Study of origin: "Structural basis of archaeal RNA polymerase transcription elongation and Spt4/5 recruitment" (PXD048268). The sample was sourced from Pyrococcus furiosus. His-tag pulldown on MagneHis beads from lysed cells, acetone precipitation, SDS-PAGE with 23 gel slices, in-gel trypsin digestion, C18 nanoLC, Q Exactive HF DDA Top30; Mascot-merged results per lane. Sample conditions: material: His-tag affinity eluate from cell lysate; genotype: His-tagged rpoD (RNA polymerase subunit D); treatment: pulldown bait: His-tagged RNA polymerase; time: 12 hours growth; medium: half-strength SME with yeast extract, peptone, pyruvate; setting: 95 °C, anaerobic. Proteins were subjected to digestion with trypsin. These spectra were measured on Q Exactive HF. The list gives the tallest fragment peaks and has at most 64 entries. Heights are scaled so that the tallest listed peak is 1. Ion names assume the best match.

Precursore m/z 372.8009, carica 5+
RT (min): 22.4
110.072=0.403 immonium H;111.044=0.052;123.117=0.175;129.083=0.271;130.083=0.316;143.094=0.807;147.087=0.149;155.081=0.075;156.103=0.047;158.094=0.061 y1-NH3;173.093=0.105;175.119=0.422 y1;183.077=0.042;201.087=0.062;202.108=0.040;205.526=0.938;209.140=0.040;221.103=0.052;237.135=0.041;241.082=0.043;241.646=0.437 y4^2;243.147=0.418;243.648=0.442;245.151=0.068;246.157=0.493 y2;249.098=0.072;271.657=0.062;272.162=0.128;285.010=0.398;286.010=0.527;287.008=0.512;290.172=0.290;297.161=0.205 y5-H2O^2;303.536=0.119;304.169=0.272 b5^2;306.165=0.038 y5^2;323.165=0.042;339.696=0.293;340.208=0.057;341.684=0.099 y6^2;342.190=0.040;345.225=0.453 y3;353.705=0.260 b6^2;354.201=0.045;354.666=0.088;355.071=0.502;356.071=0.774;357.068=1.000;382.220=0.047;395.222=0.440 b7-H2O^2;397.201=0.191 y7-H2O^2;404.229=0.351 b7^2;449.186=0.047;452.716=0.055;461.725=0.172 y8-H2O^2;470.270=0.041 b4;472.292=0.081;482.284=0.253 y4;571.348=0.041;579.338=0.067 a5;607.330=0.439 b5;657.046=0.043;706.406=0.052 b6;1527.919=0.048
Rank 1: ALREHVTIEEAEHVAR, probability 0.99
Mods: none
Explained intensity: 35%
Bonds covered: 10 of 15
Order taken from the database: A1-E4, I8-E10